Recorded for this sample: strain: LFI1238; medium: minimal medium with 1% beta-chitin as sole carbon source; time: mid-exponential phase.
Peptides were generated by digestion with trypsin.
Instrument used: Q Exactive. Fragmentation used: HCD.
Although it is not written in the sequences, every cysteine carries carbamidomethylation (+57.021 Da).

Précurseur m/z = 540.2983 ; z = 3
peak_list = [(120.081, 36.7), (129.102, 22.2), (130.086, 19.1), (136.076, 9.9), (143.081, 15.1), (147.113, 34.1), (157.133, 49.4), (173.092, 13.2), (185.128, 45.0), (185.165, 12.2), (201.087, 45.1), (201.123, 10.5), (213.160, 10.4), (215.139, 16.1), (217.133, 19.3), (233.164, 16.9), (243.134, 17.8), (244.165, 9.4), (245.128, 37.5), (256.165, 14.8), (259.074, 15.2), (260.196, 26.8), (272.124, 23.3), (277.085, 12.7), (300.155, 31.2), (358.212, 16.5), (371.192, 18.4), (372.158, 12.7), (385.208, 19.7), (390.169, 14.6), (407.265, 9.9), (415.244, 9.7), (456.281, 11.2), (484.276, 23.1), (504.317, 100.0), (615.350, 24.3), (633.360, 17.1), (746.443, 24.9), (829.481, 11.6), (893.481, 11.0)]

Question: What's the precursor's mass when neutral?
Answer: 1617.873 Da; that is (m/z − 1.00728) times 3.

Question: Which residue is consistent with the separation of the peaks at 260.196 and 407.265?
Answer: They sit 147.069 apart, and that matches phenylalanine (F) (residue mass 147.068).

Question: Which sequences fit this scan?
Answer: LAAEVLEM[+15.9949]IEPFIK (0.99)

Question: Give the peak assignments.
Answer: immonium F (120.081), y1-H2O (129.102), y1-NH3 (130.086), int AA (143.081), y1 (147.113), a2 (157.133), int AE-CO (173.092), b2 (185.128), int VL-CO (185.165), int AE (201.087), int VL (213.160), int LE-CO (215.139), int PF-CO (217.133), int LE (243.134), int PF (245.128), b3 (256.165), int EM[+15.9949]-H2O (259.074), y2 (260.196), int AAE (272.124), int EM[+15.9949] (277.085), int AEV (300.155), int PFI (358.212), int AAEV (371.192), int LEM[+15.9949]-H2O (372.158), b4 (385.208), int LEM[+15.9949] (390.169), y3 (407.265), a5 (456.281), b5 (484.276), y4 (504.317), y5-H2O (615.350), y5 (633.360), y6 (746.443), y7-CH4SO (829.481), y7 (893.481)

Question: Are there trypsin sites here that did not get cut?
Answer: None present.

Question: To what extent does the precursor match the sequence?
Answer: By calculation the m/z is 540.2969, which means an error of +2.6 ppm.